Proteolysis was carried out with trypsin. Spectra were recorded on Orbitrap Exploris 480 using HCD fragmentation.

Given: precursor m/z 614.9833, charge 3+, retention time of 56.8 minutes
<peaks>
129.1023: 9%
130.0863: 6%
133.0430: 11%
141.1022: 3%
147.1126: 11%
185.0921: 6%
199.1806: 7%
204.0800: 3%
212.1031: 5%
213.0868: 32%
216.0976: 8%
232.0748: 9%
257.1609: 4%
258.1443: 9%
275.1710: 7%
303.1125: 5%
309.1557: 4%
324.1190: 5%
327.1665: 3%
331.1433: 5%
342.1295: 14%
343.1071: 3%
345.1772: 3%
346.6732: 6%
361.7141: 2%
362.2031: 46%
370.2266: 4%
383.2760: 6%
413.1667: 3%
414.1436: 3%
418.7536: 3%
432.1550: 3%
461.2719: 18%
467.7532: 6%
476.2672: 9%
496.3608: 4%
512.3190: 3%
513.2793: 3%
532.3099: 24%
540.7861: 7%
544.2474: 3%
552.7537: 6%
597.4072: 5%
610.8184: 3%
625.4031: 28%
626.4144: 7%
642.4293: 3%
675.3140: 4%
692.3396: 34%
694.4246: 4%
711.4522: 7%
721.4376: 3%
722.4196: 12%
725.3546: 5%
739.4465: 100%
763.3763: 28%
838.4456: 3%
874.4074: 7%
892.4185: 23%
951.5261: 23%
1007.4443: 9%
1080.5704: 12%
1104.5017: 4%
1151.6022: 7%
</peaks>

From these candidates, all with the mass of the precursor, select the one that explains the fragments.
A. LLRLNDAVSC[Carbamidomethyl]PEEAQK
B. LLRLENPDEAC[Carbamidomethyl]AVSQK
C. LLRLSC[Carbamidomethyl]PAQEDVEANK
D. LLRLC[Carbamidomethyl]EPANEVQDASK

LLRLENPDEAC[Carbamidomethyl]AVSQK, option B.

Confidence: high
Interpreted peaks: 129.10: y1-H2O; 130.09: y1-NH3; 133.04: immonium C(cam); 147.11: y1; 185.09: int. PD-CO; 199.18: a2; 204.08: int. AC[Carbamidomethyl]-CO; 212.10: int. NP; 213.09: int. PD; 216.10: int. SQ; 232.07: int. AC[Carbamidomethyl]; 257.16: y2-H2O; 258.14: y2-NH3; 275.17: y2; 303.11: int. AC[Carbamidomethyl]A; 324.12: int. PDE-H2O; 331.14: int. C[Carbamidomethyl]AV; 342.13: int. PDE; 345.18: y3-NH3; 346.67: y6 2+; 361.71: b6-NH3 2+; 362.20: y3; 370.23: b6 2+; 383.28: b3; 413.17: int. PDEA; 418.75: b7 2+; 432.16: int. EAC[Carbamidomethyl]A; 461.27: y4; 467.75: b8-NH3 2+; 476.27: b8 2+; 496.36: b4; 512.32: int. LRLE; 513.28: int. RLEN; 532.31: y5; 540.79: b9 2+; 552.75: y10 2+; 597.41: a5; 625.40: b5; 675.31: y6-NH3; 692.34: y6; 711.45: a6; 721.44: b6-H2O; 722.42: b6-NH3; 739.45: b6; 763.38: y7; 874.41: y8-H2O; 892.42: y8; 951.53: b8; 1007.44: y9; 1080.57: b9; 1104.50: y10; 1151.60: b10